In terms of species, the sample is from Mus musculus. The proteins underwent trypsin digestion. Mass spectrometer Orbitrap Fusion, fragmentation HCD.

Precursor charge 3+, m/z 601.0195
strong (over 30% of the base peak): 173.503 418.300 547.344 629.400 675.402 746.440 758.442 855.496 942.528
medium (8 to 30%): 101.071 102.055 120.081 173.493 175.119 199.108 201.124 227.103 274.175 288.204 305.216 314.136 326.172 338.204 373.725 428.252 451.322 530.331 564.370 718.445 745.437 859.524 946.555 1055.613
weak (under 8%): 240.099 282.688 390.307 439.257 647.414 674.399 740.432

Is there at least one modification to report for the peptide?
Yes. Modification(s): a TMTpro tag on the N-terminus.

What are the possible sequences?
1. [TMTpro]-LEQALSPEVLELR 0.99

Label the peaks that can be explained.
746.440 is b4; 855.496 is y7; 675.402 is b3; 942.528 is y8; 547.344 is b2; 418.300 is b1; 629.400 is y5; 758.442 is y6; 288.204 is y2; 227.103 is internal PE; 428.252 is y7²⁺; 530.331 is y4; 326.172 is internal PEV; 1055.613 is y9; 199.108 is internal PE-CO; 305.216 is intact tag; 175.119 is y1; 859.524 is b5; 718.445 is a4; 946.555 is b6; 101.071 is imm(Q); 314.136 is internal SPE; 201.124 is internal LS; 102.055 is imm(E); 740.432 is y6-H2O; 390.307 is a1; 439.257 is internal PEVL

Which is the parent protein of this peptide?
BolA-like protein 1 (Bola1, Q9D8S9), residues 40 to 52.